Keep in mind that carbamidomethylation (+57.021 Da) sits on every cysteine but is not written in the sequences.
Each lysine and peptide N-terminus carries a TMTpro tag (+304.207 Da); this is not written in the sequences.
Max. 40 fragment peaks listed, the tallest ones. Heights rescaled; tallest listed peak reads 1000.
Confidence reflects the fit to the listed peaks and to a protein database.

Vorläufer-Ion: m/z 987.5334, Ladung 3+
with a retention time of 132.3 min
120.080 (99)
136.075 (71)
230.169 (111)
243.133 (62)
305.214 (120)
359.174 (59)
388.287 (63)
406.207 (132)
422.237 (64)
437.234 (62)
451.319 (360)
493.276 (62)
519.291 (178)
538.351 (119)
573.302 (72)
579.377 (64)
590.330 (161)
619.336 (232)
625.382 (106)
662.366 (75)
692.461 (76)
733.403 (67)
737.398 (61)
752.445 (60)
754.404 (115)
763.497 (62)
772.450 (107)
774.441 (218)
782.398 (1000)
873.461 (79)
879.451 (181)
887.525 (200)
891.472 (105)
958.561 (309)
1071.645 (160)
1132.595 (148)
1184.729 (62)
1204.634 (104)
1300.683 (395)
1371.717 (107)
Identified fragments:
451.319	y1
538.351	y2
625.382	y3
772.450	y4
619.336	b3
782.398	b4
879.451	b5
1300.683	b9
1371.717	b10
754.404	a4
243.133	LE internal
406.207	PPPN internal
422.237	PPNL internal
493.276	PPNLA internal
519.291	PPPNL internal
590.330	PPPNLA internal
120.080	F immonium
136.075	Y immonium
305.214	whole tag
Ranking:
1. GQEYPPPNLAFLEVLSEFSSK (confidence 90%)
Mass error: -1.5 ppm; Matched intensity: 62%; Cleavages seen: 9 of 20; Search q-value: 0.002; Protein match: Cohesin subunit SA-1 (Stag1, Q9D3E6); Residues: 993-1013; Protein's organism: Mus musculus; Observed mass: 2959.578 Da; Stretches of unproven order: G1-E3, P6-L9, F11-E17
Likely co-fragmented peptide: EEVAGTLEAVQAIQNITQALQK [z=3] - y2 579.377, b3 662.366, y3 692.461, b4 733.403, y4 763.497, b6 891.472, b9 1204.634

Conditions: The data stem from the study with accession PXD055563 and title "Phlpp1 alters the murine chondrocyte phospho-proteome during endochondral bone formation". organism=Mus musculus. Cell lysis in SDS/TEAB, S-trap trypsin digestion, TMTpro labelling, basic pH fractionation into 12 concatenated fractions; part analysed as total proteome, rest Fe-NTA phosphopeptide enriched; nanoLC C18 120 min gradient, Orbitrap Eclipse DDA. Sample conditions: material: chondrocytes; extract: total protein (unenriched); fraction: 01. Enzyme: trypsin.